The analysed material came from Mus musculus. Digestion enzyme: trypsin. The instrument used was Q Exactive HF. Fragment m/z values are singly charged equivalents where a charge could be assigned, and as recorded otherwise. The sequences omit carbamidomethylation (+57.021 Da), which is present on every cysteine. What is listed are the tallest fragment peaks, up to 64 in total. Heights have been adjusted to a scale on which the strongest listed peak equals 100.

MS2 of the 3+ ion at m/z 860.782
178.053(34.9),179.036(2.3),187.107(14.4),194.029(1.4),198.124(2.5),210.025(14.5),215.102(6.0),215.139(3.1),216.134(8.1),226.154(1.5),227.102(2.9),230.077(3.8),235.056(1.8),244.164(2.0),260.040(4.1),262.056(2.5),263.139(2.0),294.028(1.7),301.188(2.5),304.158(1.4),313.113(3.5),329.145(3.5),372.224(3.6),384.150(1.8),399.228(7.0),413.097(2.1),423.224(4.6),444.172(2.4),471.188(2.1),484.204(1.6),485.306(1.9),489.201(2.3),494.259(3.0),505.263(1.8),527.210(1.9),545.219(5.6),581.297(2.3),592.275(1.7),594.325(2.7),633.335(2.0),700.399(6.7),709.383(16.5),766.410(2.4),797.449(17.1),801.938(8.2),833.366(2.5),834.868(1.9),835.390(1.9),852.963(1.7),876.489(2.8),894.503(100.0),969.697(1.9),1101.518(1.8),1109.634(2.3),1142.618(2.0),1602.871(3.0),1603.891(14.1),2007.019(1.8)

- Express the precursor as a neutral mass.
  2579.324 Da, from (m/z − 1.00728) × 3.

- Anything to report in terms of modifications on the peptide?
  None.

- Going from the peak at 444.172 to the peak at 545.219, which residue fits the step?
  Gap 101.047: threonine (T), residue mass 101.048.

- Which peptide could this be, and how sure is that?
  DVNDTASFKPPEVASKPPGASLAGPK
How sure: firm

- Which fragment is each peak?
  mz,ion
244.164,y2+
301.188,y3+
372.224,y4+
485.306,y5+
700.399,y8+
797.449,y9+
399.228,y9++
894.503,y10+
1109.634,y12+
1602.871,y17+
801.938,y17++
215.102,b2+
329.145,b3+
444.172,b4+
545.219,b5+
226.154,y2-H2O+
876.489,y10-H2O+
527.210,b5-H2O+
187.107,a2+
198.124,int. SK-H2O
216.134,int. SK
227.102,int. PE
230.077,int. ND
423.224,int. PPEV
494.259,int. PPEVA